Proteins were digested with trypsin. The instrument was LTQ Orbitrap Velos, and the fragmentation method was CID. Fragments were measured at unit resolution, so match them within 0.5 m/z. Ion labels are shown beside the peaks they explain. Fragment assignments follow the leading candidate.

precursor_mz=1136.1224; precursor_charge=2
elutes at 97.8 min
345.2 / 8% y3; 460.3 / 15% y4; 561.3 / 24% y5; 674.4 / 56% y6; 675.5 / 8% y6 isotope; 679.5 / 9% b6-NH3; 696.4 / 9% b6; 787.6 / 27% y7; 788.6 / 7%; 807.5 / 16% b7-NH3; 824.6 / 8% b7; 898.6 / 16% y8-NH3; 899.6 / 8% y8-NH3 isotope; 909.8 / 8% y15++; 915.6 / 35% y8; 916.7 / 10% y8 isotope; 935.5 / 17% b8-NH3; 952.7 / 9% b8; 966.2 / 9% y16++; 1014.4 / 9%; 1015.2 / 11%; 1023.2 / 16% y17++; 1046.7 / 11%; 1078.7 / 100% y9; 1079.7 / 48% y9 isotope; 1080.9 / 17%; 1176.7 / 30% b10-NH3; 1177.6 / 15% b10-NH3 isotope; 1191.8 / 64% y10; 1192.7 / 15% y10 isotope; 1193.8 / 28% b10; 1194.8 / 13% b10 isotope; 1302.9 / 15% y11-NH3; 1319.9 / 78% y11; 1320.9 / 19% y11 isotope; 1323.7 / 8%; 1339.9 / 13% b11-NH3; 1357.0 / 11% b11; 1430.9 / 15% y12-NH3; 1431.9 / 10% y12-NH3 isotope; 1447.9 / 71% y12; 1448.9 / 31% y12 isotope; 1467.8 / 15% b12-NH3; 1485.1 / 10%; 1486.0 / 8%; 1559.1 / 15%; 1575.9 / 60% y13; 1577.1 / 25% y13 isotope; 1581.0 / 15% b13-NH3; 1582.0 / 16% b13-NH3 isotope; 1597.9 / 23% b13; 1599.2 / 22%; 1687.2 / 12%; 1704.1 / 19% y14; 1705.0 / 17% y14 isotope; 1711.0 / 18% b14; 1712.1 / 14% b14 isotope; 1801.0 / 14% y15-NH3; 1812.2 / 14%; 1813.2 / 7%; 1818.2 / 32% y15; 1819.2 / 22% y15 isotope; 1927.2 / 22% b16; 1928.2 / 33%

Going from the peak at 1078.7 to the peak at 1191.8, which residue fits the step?
The residue mass of leucine or isoleucine (L/I) is 113.1, which matches the gap of 113.1.

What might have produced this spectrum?
LLNLNQQQQIYQILTDPTK
Posterior probability: 0.99

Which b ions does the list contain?
b6, b7, b8, b10, b11, b13, b14 and b16.

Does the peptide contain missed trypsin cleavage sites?
No missed cleavages.

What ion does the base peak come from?
The annotation at m/z 1078.7 is y9, which stands for the last 9 residues (YQILTDPTK), charge 1+.

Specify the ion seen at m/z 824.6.
Peak at m/z 824.6, assigned b7: the first 7 residues (LLNLNQQ), charge 1+.